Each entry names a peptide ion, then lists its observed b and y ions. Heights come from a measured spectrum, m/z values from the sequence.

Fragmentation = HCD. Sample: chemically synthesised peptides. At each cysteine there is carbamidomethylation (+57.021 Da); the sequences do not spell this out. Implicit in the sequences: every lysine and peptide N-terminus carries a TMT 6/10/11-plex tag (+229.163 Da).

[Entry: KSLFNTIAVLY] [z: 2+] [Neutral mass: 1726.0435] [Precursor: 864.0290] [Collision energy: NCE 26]
Mass         Abund [%]    assignment
295.165      3            y2
524.831      1            b5++
575.355      8            b6++
631.897      19           b7++
667.416      66           b8++
716.950      100          b9++
773.492      45           b10++
1149.703     2            b6
1262.787     3            b7
1333.824     5            b8
1432.893     3            b9

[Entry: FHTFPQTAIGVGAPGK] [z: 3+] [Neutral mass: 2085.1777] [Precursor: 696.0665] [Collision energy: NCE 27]
Mass         Abund [%]    assignment
265.679      18           y3++
301.197      3            y4++
376.276      4            y1
381.710      2            b4++
430.237      1            b5++
433.297      5            y2
464.295      1            y8++
494.266      11           b6++
514.298      2            b2
530.350      100          y3
544.790      22           b7++
580.309      54           b8++
601.387      15           y4
615.345      4            b3
636.851      28           b9++
658.409      52           y5
662.893      4            y12++
665.361      60           b10++
714.896      11           b11++
743.406      22           b12++
757.477      8            y6
762.414      27           b4
778.925      5            b13++
814.498      28           y7
927.582      5            y8
987.525      2            b6
998.620      1            y9
1159.610     2            b8
1272.694     1            b9
1329.715     1            b10

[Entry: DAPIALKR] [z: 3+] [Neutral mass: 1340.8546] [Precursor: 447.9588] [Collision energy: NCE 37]
Mass         Abund [%]    assignment
175.119      57           y1
266.692      3            y2++
323.234      3            y3++
345.197      33           b1
358.753      3            y4++
415.295      1            y5++
416.234      100          b2
463.821      27           y6++
499.340      95           y7++
513.287      11           b3
532.377      2            y2
584.379      31           b7++
626.371      33           b4
645.461      3            y3
697.408      28           b5
716.498      4            y4
810.492      7            b6
829.582      3            y5
926.635      5            y6

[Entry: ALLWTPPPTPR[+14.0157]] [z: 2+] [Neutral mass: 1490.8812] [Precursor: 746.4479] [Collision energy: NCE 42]
Mass         Abund [%]    assignment
189.135      14           y1
286.187      14           y2
291.174      2            y5++
301.207      92           b1
339.700      1            y6++
414.291      100          b2
484.288      6            y4
527.375      77           b3
581.341      10           y5
678.393      39           y6
713.455      25           b4
779.441      11           y7
814.502      24           b5
965.520      11           y8
1078.604     6            y9
1191.688     3            y10

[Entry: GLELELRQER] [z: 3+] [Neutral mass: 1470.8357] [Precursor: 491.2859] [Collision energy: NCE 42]
Mass         Abund [%]    assignment
175.119      74           y1
287.192      27           b1
294.664      5            y4++
304.162      10           y2
351.206      93           y5++
400.276      56           b2
415.728      1            y6++
432.220      27           y3
472.270      21           y7++
520.819      6            b7++
529.318      100          b3
536.791      3            y8++
584.848      2            b8++
593.333      3            y9++
642.402      24           b4
649.369      7            b9++
701.405      2            y5
771.445      19           b5
884.529      3            b6

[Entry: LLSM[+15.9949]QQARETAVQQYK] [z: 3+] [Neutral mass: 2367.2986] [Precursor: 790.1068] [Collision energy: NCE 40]
Mass         Abund [%]    assignment
343.254      100          b1
376.276      69           y1
456.338      48           b2
539.339      52           y2
543.370      36           b3
667.398      33           y3
676.380      4            y9++
690.406      8            b4
702.379      1            b10++
711.899      7            y10++
737.898      2            b11++
775.928      6            y11++
787.432      1            b12++
795.456      36           y4
818.464      5            b5
839.957      12           y12++
851.461      3            b13++
894.525      18           y5
913.475      1            y13++
915.491      1            b14++
946.523      4            b6
965.562      20           y6
997.022      1            b15++
1013.533     2            y15++
1017.560     2            b7
1066.609     25           y7
1195.652     11           y8
1351.753     2            y9
1422.790     2            y10

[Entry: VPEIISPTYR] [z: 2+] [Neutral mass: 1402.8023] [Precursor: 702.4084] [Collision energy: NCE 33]
Mass         Abund [%]    assignment
175.119      13           y1
329.239      100          b1
338.182      2            y2
536.283      4            y4
538.293      2            y9++
555.334      6            b3
623.315      4            y5
668.418      6            b4
736.399      4            y6
781.502      5            b5
849.483      7            y7
868.534      4            b6
978.525      2            y8
1066.635     1            b8
1075.578     53           y9
1229.698     1            b9

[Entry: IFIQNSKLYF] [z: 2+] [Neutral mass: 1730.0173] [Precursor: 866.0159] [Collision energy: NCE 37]
Mass         Abund [%]    assignment
329.150      3            y2
343.254      94           b1
490.323      100          b2
603.407      53           b3
645.403      90           b7++
701.945      70           b8++
731.465      35           b4
783.476      43           b9++
799.492      21           y4
845.508      24           b5
886.524      29           y5
932.540      17           b6
1000.567     34           y6
1128.625     38           y7
1241.709     28           y8
1388.778     46           y9

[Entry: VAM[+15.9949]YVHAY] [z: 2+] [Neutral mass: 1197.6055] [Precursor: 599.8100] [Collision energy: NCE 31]
Mass         Abund [%]    assignment
182.081      5            y1
253.118      5            y2
329.239      5            b1
390.177      36           y3
400.276      5            b2
473.755      85           b6++
489.246      2            y4
509.273      27           b7++
547.311      26           b3
652.309      1            y5
710.374      59           b4
809.443      100          b5
870.381      1            y7
946.502      4            b6

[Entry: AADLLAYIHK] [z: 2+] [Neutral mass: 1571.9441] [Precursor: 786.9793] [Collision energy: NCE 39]
Mass         Abund [%]    assignment
301.207      25           b1
376.276      85           y1
487.271      100          b3
513.335      87           y2
600.355      64           b4
601.361      28           y8++
626.419      31           y3
713.440      50           b5
784.477      68           b6
789.482      19           y4
860.519      18           y5
947.540      61           b7
973.603      15           y6
1060.624     18           b8
1086.687     15           y7

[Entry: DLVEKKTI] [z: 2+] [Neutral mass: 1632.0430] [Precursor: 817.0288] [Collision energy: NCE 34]
Mass         Abund [%]    assignment
132.102      2            y1
233.150      3            y2
345.197      66           b1
458.281      33           b2
474.336      29           y4++
522.329      6            b5++
538.858      9            y5++
557.350      27           b3
588.392      11           y6++
590.407      18           y3
644.934      100          y7++
686.392      24           b4
700.958      36           b6++
751.482      30           b7++
947.665      18           y4
1043.650     13           b5
1076.708     16           y5
1175.776     11           y6
1288.860     13           y7

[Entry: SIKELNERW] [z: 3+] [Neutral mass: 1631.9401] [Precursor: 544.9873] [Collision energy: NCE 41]
Mass         Abund [%]    assignment
205.097      12           y1
317.202      39           b1
361.198      41           y2
394.276      38           b3++
430.286      20           b2
458.797      100          b4++
490.241      8            y3
515.339      35           b5++
572.361      65           b6++
602.338      8            y7++
604.284      11           y4
636.882      63           b7++
658.880      7            y8++
717.368      27           y5
846.410      13           y6
916.587      3            b4